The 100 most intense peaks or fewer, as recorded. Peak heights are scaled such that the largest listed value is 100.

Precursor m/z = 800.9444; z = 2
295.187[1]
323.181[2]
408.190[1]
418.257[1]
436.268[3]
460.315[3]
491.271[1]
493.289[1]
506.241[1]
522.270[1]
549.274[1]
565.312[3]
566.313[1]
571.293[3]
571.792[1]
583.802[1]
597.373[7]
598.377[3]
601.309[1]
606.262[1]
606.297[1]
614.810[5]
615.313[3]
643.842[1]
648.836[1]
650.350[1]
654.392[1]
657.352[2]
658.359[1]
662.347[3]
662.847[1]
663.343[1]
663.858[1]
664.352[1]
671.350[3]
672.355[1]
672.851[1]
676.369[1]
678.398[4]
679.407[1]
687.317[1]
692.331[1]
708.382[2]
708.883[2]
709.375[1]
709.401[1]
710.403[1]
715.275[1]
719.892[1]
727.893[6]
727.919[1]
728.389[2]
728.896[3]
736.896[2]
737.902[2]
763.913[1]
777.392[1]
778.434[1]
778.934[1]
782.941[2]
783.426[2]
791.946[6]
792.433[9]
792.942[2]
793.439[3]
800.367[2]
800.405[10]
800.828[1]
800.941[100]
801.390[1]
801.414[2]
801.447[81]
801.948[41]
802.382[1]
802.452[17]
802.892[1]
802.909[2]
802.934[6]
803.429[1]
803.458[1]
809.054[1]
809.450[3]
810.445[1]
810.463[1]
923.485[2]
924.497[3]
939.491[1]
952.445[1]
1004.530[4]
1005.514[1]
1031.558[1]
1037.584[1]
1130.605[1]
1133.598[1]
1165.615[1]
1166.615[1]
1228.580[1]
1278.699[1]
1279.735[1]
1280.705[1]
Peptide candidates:
1. KH[+57.0215]LEINPDHSIIK (long shot)
2. K[+57.0215]HLEINPDHSIIK (long shot)
Ions assigned under the best match:
* 295.187 = a2
* 323.181 = b2
* 418.257 = b3-H2O
* 436.268 = b3
* 460.315 = y4
* 565.312 = b4
* 566.313 = b4 isotope
* 571.293 = b9 2+
* 571.792 = b9 2+ isotope
* 597.373 = y5
* 598.377 = y5 isotope
* 606.297 = b10-NH3 2+
* 614.810 = b10 2+
* 615.313 = b10 2+ isotope
* 662.347 = b11-H2O 2+
* 662.847 = b11-H2O 2+ isotope
* 671.350 = b11 2+
* 678.398 = b5
* 679.407 = b5 isotope
* 727.893 = b12 2+
* 728.389 = b12 2+ isotope
* 728.896 = b12 2+ 2nd isotope
* 736.896 = y12 2+
* 791.946 = parent-H2O 2+
* 792.433 = b6
* 793.439 = b6 isotope
* 800.941 = parent 2+
* 801.447 = parent 2+ isotope
* 801.948 = parent 2+ 2nd isotope
* 802.452 = parent 2+ 3rd isotope
* 809.450 = y7
* 923.485 = y8
* 1004.530 = b8
* 1165.615 = y10
* 1166.615 = y10 isotope
* 1278.699 = y11

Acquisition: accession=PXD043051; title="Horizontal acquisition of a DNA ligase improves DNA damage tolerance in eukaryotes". The analysed material came from Adineta vaga. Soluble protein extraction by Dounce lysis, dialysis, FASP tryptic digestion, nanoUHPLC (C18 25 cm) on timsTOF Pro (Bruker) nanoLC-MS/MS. Digestion enzyme: trypsin. Analysis was carried out on timsTOF Pro.